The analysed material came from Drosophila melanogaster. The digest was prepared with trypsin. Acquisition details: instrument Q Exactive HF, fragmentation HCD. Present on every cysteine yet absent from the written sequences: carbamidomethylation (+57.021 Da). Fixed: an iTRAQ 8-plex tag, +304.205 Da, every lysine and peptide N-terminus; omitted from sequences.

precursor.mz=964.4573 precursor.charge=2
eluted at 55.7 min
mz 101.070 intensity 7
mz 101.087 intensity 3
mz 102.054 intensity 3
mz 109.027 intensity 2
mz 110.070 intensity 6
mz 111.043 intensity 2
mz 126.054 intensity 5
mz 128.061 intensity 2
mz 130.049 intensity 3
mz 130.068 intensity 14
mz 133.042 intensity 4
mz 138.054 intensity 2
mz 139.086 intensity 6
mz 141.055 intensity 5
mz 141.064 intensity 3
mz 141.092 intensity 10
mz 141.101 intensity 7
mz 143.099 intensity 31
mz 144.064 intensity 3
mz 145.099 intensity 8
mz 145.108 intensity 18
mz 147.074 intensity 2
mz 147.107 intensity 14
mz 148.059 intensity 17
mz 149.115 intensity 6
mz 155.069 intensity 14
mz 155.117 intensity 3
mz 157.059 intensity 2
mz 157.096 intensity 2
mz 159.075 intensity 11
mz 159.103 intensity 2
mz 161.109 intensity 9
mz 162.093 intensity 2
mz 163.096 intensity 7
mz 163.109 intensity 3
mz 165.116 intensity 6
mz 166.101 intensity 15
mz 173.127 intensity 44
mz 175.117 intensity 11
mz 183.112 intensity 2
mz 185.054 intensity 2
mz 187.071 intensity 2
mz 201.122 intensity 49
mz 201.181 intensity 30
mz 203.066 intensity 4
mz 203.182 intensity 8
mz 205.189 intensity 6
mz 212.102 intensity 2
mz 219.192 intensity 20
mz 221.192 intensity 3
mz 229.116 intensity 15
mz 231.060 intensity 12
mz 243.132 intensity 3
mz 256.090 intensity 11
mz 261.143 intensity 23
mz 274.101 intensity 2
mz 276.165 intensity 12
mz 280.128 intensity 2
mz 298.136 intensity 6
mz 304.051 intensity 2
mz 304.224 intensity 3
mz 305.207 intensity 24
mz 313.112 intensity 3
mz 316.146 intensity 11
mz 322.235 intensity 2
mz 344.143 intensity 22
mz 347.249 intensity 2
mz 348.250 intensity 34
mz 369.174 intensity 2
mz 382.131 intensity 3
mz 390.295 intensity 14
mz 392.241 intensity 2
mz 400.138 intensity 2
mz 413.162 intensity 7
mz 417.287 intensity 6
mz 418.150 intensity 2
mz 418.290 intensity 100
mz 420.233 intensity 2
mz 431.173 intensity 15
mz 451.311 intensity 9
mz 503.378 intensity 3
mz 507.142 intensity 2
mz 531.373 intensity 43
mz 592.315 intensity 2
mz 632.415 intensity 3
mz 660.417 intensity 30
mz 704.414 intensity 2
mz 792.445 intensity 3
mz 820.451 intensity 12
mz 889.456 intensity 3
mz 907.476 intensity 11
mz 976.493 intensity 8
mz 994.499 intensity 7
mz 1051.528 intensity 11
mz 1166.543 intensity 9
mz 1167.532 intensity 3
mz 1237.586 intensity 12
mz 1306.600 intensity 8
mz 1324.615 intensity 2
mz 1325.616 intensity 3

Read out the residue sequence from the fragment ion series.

In neutral form, the 2+ precursor at m/z 964.4573 has a mass of 1926.900 Da.

The b-ion series, read from the N-terminus, with a start of 1.007 (one proton):
b1 418.290: +417.283 = L/I with the terminal +304.21
b2 531.373: +113.083 = L/I
b3 660.417: +129.044 = E
b4 820.451: +160.034 = C(+57.02)
b5 907.476: +87.025 = S
b6 994.499: +87.023 = S
b7 1051.528: +57.029 = G
b8 1166.543: +115.015 = tentatively D
b9 1237.586: +71.043 = A
b10 1324.615: +87.029 = S
From the final b ion to the whole peptide (MH+ minus water): 585.28 = a stretch that the mass alone does not identify

What the steps support is LLECSSG[115.015 Da]AS[585.28 Da]; they leave the rest open. L is written for L/I.

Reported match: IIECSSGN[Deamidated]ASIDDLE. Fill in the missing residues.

115.015 Da is N[Deamidated], whose residues add up to 115.027.
585.28 Da is IDDLE, whose residues add up to 585.265.
The peptide's calculated mass is 1926.904 Da.

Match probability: 99%
Assigned peaks:
imm(E)	102.054
y1-H2O	130.049
imm(C(cam))	133.042
y1	148.059
y2-H2O	243.132
int N[Deamidated]AS-H2O	256.090
y2	261.143
int N[Deamidated]AS	274.101
int SID-H2O	298.136
cleaved tag	305.207
int SID	316.146
int IDD	344.143
a1	390.295
b1	418.290
int SIDD	431.173
a2	503.378
b2	531.373
a3	632.415
b3	660.417
a4	792.445
b4	820.451
b5-H2O	889.456
b5	907.476
b6-H2O	976.493
b6	994.499
b7	1051.528
b8	1166.543
b9	1237.586
b10-H2O	1306.600
b10	1324.615
b10 isotope	1325.616